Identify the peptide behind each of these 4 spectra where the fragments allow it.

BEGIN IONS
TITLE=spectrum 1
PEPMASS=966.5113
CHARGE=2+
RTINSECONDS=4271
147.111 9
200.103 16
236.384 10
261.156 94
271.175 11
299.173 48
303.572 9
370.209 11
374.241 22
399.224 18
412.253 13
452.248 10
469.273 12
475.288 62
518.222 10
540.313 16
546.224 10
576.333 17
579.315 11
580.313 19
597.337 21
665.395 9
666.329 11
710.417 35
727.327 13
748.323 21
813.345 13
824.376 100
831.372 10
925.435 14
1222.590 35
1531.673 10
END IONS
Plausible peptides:
- QAVLGAGLPISTPC(+47.98)TTINK - 0.90
Theoretical neutral mass: 1931.0034 Da
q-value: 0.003
Stretches of unproven order: Q1-A2, P9-S11
Labelled peaks: 147.111 is y1 | 200.103 is b2 | 261.156 is y2 | 271.175 is a3 | 299.173 is b3 | 374.241 is y3 | 399.224 is internal PIST | 412.253 is b4 | 452.248 is b5-NH3 | 469.273 is b5 | 475.288 is y4 | 540.313 is b6 | 576.333 is y5 | 579.315 is b7-H2O | 580.313 is b7-NH3 | 597.337 is b7 | 710.417 is b8 | 727.327 is y6 | 824.376 is y7 | 925.435 is y8 | 1222.590 is y11

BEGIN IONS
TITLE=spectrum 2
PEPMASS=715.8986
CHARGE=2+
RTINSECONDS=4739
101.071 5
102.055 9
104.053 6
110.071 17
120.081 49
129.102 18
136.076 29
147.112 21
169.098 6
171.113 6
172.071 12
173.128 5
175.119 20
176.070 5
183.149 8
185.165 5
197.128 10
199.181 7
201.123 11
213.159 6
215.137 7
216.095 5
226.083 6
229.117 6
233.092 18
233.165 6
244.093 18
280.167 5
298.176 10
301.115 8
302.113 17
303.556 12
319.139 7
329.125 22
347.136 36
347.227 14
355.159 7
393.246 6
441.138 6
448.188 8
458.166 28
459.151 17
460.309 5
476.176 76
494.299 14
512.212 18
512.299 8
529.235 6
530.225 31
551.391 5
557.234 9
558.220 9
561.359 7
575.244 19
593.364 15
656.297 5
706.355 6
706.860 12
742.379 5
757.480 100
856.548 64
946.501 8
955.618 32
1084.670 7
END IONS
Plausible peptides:
- (+27.99)-FGNEVVPVTITVK - 0.70
- another sequence or form - 0.30
Labelled peaks: 102.055 is Imm-E | 120.081 is Imm-F | 129.102 is y1-H2O | 147.112 is y1 | 172.071 is internal GN | 173.128 is internal VT-CO | 176.070 is b1 | 197.128 is internal VP | 201.123 is internal VT | 215.137 is internal TI | 216.095 is internal NE-CO | 226.083 is internal NE-H2O | 229.117 is internal EV | 233.092 is b2 | 244.093 is internal NE | 280.167 is internal PVT-H2O | 298.176 is internal PVT | 301.115 is internal GNE | 319.139 is a3 | 329.125 is b3-H2O | 347.136 is b3 | 347.227 is y3 | 458.166 is b4-H2O | 459.151 is b4-NH3 | 460.309 is y4 | 476.176 is b4 | 557.234 is b5-H2O | 558.220 is b5-NH3 | 561.359 is y5 | 575.244 is b5 | 656.297 is b6-H2O | 757.480 is y7 | 856.548 is y8 | 955.618 is y9 | 1084.670 is y10

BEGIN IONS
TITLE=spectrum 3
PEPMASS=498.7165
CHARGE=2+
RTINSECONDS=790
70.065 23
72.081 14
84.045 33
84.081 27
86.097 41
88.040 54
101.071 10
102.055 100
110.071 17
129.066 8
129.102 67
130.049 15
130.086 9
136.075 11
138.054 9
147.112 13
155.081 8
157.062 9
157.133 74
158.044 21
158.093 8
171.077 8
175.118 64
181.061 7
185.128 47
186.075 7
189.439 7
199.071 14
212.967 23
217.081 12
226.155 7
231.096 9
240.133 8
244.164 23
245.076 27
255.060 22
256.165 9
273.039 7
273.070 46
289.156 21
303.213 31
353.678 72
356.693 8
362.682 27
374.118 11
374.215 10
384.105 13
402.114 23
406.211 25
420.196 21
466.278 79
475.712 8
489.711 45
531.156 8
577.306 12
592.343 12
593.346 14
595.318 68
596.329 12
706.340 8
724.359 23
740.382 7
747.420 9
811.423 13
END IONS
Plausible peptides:
- (+27.99)-EDEEYKR - 0.85
- another sequence or form - 0.15
Theoretical neutral mass: 995.4196 Da
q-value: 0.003
Stretches of unproven order: none
Labelled peaks: 84.045 is Imm-E-H2O | 84.081 is Imm-K-NH3 | 88.040 is Imm-D | 102.055 is Imm-E | 130.049 is a1 | 136.075 is Imm-Y | 158.044 is b1 | 158.093 is y1-NH3 | 175.118 is y1 | 245.076 is a2 | 255.060 is b2-H2O | 273.070 is b2 | 289.156 is y4-H2O++ | 303.213 is y2 | 353.678 is y5-H2O++ | 362.682 is y5++ | 374.118 is a3 | 384.105 is b3-H2O | 402.114 is b3 | 420.196 is y6++ | 466.278 is y3 | 489.711 is precursor-H2O++ | 531.156 is b4 | 577.306 is y4-H2O | 595.318 is y4 | 724.359 is y5

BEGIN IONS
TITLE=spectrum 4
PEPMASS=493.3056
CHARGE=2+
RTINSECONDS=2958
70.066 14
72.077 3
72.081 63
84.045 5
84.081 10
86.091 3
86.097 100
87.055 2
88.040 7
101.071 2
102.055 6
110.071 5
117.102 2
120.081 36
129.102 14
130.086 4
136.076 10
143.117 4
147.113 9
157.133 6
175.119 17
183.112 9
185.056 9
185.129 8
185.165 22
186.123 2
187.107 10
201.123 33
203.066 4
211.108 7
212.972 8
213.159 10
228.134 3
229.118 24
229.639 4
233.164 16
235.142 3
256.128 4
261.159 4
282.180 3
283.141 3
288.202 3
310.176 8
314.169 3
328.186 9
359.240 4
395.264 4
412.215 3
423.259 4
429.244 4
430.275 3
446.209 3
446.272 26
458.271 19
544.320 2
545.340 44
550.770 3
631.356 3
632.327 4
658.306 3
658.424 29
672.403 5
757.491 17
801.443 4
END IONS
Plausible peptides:
- EVVIVSAIR - 0.99
Theoretical neutral mass: 984.5968 Da
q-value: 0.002
Termini: one end was not made by the enzyme
Stretches of unproven order: E1-V2
Labelled peaks: 72.081 is Imm-V | 84.045 is Imm-E-H2O | 86.097 is Imm-L/I | 102.055 is a1 | 157.133 is internal AI-CO | 175.119 is y1 | 185.129 is internal AI | 185.165 is internal VI-CO | 187.107 is internal VS | 201.123 is a2 | 211.108 is b2-H2O | 213.159 is internal VI | 229.118 is b2 | 288.202 is y2 | 310.176 is b3-H2O | 328.186 is b3 | 359.240 is y3 | 423.259 is b4-H2O | 429.244 is y4-NH3 | 446.272 is y4 | 545.340 is y5 | 658.424 is y6 | 757.491 is y7

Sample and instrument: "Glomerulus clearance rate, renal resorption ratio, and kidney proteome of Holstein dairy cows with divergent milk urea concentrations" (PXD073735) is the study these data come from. Organism: Bos taurus. Experimental condition: strain: German Holstein; material: kidney cortex and medulla; medium: total mixed ration, 15% crude protein. Enzymatic digestion was performed using trypsin. MS/MS acquired on Q Exactive HF.